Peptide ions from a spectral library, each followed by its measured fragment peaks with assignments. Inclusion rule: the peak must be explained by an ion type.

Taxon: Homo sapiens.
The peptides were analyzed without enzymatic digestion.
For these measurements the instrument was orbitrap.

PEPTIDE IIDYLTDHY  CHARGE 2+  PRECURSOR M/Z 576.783
86.097; 100 "imm. L/I"
110.072; 11 "imm. H"
136.076; 42 "imm. Y"
182.081; 20 "y1"
199.181; 32 "a2"
227.175; 5 "b2"
249.160; 16 "YL-CO internal"
253.093; 2 "DH internal"
277.154; 12 "YL internal"
279.099; 1 "DY internal"
319.140; 13 "y2"
342.201; 2 "b3"
392.183; 11 "IDY internal"
434.167; 3 "y3"
535.214; 8 "y4"
648.301; 6 "y5"
811.362; 5 "y6"
908.374; 3 "y7-H2O"
926.388; 27 "y7"
1039.466; 4 "y8"
Probability correct: 99%

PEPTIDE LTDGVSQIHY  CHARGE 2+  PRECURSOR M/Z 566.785
84.044; 14 "imm. Q-NH3"
86.097; 100 "imm. L/I"
101.071; 11 "imm. Q"
110.071; 16 "imm. H"
136.076; 83 "imm. Y"
182.082; 31 "y1"
187.144; 42 "a2"
189.086; 3 "TD-CO internal"
197.128; 9 "b2-H2O"
215.139; 18 "b2"
216.098; 7 "SQ internal"
217.081; 6 "TD internal"
226.119; 19 "GVS-H2O internal"
244.129; 3 "GVS internal"
251.151; 6 "IH internal"
272.124; 5 "DGV internal"
274.102; 6 "TDG internal"
301.128; 6 "y2-H2O"
312.155; 2 "b3-H2O"
319.140; 48 "y2"
373.169; 3 "TDGV internal"
432.223; 9 "y3"
647.313; 39 "y5"
746.380; 3 "y6"
803.399; 20 "y7"
900.414; 2 "y8-H2O"
918.427; 36 "y8"
1001.468; 2 "y9-H2O"
1019.486; 15 "y9"
1132.557; 9 "precursor"
Probability correct: 99%